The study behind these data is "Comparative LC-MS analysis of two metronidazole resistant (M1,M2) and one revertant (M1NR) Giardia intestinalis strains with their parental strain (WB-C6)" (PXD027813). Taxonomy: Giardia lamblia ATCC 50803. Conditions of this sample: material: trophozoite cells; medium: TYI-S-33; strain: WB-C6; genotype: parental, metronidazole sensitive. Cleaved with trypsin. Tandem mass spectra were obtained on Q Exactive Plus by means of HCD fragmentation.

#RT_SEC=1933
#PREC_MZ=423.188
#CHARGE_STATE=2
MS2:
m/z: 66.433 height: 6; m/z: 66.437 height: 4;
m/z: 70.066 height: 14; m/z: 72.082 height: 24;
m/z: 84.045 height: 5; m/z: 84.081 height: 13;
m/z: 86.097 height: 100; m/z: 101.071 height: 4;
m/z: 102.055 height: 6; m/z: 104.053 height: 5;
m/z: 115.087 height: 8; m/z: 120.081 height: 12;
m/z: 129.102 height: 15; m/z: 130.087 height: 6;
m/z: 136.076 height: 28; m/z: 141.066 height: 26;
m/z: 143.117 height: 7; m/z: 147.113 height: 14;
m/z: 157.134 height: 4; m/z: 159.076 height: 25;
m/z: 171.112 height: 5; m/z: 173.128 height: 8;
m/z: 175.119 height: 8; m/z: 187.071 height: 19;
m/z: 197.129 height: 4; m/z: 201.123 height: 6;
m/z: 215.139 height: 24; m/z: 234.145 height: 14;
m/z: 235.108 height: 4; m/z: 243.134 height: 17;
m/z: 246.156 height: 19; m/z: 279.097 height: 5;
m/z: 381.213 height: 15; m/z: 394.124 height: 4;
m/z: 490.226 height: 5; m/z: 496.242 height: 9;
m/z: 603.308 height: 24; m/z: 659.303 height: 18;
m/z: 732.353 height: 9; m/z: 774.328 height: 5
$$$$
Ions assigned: y1 147.113; y2 234.145; y3 381.213; y4 496.242; y5 659.303; y6 774.328; b2 187.071; y1-H2O 129.102; y1-NH3 130.087; a2 159.076; internal DYD 394.124; imm K-NH3 84.081; imm F 120.081; imm Y 136.076
Candidate: ADYDFSK (secure, 99%)
Modified residues: none; Molecular formula: C38H52N8O14; Calculated monoisotopic mass: 844.3603 Da; Explained intensity: 36%; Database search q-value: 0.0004; Source protein: Ribokinase (GL50803_0015297, A8B6Y7); Residues: 180-186